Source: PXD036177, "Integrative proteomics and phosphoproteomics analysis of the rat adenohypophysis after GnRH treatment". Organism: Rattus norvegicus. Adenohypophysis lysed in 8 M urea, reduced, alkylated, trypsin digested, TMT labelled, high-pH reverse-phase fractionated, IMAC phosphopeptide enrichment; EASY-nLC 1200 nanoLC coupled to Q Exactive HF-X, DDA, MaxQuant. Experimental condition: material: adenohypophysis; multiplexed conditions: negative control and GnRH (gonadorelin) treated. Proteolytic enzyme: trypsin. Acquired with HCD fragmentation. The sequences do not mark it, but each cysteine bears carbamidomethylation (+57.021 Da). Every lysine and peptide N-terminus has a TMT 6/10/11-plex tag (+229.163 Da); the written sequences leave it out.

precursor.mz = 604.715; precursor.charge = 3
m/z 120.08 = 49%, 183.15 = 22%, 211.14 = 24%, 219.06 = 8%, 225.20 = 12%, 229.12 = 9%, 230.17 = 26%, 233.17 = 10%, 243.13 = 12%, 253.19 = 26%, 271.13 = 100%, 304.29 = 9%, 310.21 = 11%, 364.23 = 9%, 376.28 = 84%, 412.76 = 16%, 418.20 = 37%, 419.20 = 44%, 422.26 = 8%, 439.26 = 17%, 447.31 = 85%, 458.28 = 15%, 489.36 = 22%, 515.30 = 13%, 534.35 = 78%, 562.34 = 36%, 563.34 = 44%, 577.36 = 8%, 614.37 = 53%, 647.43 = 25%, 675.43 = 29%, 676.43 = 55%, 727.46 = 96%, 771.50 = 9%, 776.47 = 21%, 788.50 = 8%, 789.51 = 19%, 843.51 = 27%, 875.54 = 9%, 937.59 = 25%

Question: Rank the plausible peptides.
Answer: DGLVIPLVELSAK
Confidence: almost certain

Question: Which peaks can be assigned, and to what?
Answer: b5+ 727.46, y2+ 447.31, y1+ 376.28, y3+ 534.35, b4+ 614.37, whole tag 230.17, y4+ 647.43, b7+ 937.59, int IP 211.14, int IP-CO 183.15, y5+ 776.47, int PLVE 439.26, b3+ 515.30, int EL 243.13, int VIP 310.21, int VE 229.12, y6+ 875.54

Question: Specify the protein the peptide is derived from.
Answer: Zinc finger, SWIM-type containing 8 (Zswim8, A0A8I6B124), residues 70 to 82.

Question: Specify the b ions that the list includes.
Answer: b3, b4, b5 and b7.

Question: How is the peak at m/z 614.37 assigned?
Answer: m/z 614.37 is identified as b4+, representing the first 4 residues (DGLV), charge 1+.

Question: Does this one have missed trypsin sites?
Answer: The peptide contains none.